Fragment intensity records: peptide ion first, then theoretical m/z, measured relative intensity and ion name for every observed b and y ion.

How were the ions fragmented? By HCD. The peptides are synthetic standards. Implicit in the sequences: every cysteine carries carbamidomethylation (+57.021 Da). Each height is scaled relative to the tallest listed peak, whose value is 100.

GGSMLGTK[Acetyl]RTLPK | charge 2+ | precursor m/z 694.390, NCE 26
-----
147.113 5 = y1
202.082 4 = b3
244.166 86 = y2
333.123 9 = b4
357.250 2 = y3
446.207 7 = b5
458.297 2 = y4
471.790 7 = y8^2+
516.269 6 = b10^2+
528.332 10 = y9^2+
572.811 3 = b11^2+
593.852 6 = y10^2+
614.398 4 = y5
621.337 4 = b12^2+
637.368 8 = y11^2+
665.879 4 = y12^2+
784.504 5 = y6
885.552 6 = y7
930.483 3 = b9
942.573 44 = y8
1031.530 8 = b10
1055.657 17 = y9
1144.614 100 = b11
-----

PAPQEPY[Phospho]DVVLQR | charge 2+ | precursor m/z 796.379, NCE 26
-----
169.097 1 = b2
175.119 1 = y1
303.178 1 = y2
394.208 2 = b4
416.262 2 = y3
523.251 7 = b5
535.258 1 = y8^2+
614.398 2 = y5
712.334 100 = y11^2+
747.853 6 = y12^2+
1069.508 19 = y8
1198.550 3 = y9
1423.662 1 = y11
-----

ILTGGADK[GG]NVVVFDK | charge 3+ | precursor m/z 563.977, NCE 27
-----
147.113 24 = y1
227.175 42 = b2
262.140 18 = y2
328.223 5 = b3
409.208 32 = y3
508.277 35 = y4
531.801 4 = y8^2+
589.314 5 = y9^2+
607.345 40 = y5
624.833 7 = y10^2+
628.330 4 = b7
653.344 17 = y11^2+
681.854 24 = y12^2+
706.413 11 = y6
732.378 100 = y13^2+
788.920 26 = y14^2+
820.456 11 = y7
1062.594 4 = y8
-----

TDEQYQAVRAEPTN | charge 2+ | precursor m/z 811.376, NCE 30
-----
133.061 8 = y1
217.082 32 = b2
234.108 23 = y2
331.161 100 = y3
346.124 23 = b3
460.204 3 = y4
474.183 26 = b4
581.778 3 = b10^2+
637.246 16 = b5
687.342 46 = y6
765.305 3 = b6
786.410 27 = y7
836.342 7 = b7
857.448 51 = y8
985.506 49 = y9
1091.512 10 = b9
1148.569 48 = y10
1162.549 8 = b10
1276.628 10 = y11
1291.591 97 = b11
1405.671 3 = y12
-----

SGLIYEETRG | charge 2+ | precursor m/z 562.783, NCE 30
-----
145.061 2 = b2
232.140 1 = y2
258.145 55 = b3
333.188 8 = y3
371.229 9 = b4
377.672 2 = y6^2+
434.214 3 = y7^2+
462.231 10 = y4
534.292 1 = b5
591.273 28 = y5
754.337 100 = y6
867.421 31 = y7
980.505 1 = y8
-----

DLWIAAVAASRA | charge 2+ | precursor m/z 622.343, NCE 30
-----
229.118 10 = b2
246.156 3 = y2
333.188 7 = y3
404.225 18 = y4
415.198 52 = b3
475.262 28 = y5
508.288 1 = y10^2+
528.282 10 = b4
574.331 29 = y6
599.319 9 = b5
645.368 46 = y7
670.356 9 = b6
716.405 100 = y8
769.424 3 = b7
829.489 46 = y9
840.461 1 = b8
1015.568 8 = y10
-----

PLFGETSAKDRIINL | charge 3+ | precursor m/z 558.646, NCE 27
-----
132.102 4 = y1
211.144 25 = b2
246.145 4 = y2
358.213 3 = b3
359.229 1 = y3
436.272 1 = y7^2+
544.277 2 = b5
565.830 7 = y10^2+
601.812 2 = b11^2+
628.414 2 = y5
630.351 2 = y11^2+
658.354 3 = b12^2+
658.862 18 = y12^2+
714.896 5 = b13^2+
732.396 100 = y13^2+
743.441 5 = y6
771.917 5 = b14^2+
788.938 32 = y14^2+
871.536 3 = y7
942.573 2 = y8
1029.605 1 = y9
-----